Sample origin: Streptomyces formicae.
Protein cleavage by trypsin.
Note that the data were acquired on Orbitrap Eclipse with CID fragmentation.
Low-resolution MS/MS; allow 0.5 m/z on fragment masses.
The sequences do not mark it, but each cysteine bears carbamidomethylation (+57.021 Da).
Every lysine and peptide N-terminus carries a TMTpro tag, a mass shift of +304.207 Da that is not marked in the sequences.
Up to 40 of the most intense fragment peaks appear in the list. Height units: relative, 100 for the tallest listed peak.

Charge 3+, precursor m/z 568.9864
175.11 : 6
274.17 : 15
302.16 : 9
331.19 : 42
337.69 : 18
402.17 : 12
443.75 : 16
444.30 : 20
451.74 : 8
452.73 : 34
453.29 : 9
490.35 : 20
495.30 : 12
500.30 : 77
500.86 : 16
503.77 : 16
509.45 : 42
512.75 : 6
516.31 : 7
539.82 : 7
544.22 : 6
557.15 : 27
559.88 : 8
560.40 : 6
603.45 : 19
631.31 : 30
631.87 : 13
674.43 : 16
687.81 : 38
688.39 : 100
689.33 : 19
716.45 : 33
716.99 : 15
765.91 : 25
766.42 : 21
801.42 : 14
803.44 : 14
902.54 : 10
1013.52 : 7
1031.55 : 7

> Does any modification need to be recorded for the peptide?
No, none.

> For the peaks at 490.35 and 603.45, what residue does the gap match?
The difference is 113.10, which corresponds to leucine or isoleucine (L/I), residue mass 113.08.

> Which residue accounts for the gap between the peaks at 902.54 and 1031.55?
Between the peaks lies a gap of 129.01, matching glutamate (E), for which the residue mass is 129.04.

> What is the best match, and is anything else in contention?
GQLAETLDEIGVR (99%)

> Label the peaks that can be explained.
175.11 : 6 [y1]
274.17 : 15 [y2]
302.16 : 9 [b3^2]
331.19 : 42 [y3]
337.69 : 18 [b4^2]
402.17 : 12 [none]
443.75 : 16 [none]
444.30 : 20 [y4]
451.74 : 8 [y8^2]
452.73 : 34 [b6^2]
453.29 : 9 [none]
490.35 : 20 [b2]
495.30 : 12 [none]
500.30 : 77 [b7-H2O^2]
500.86 : 16 [none]
503.77 : 16 [none]
509.45 : 42 [b7^2]
512.75 : 6 [none]
516.31 : 7 [y9^2]
539.82 : 7 [none]
544.22 : 6 [none]
557.15 : 27 [none]
559.88 : 8 [none]
560.40 : 6 [none]
603.45 : 19 [b3]
631.31 : 30 [b9^2]
631.87 : 13 [none]
674.43 : 16 [b4]
687.81 : 38 [b10^2]
688.39 : 100 [y6]
689.33 : 19 [y6 M+1]
716.45 : 33 [b11^2]
716.99 : 15 [none]
765.91 : 25 [b12^2]
766.42 : 21 [none]
801.42 : 14 [y7]
803.44 : 14 [b5]
902.54 : 10 [y8]
1013.52 : 7 [y9-H2O]
1031.55 : 7 [y9]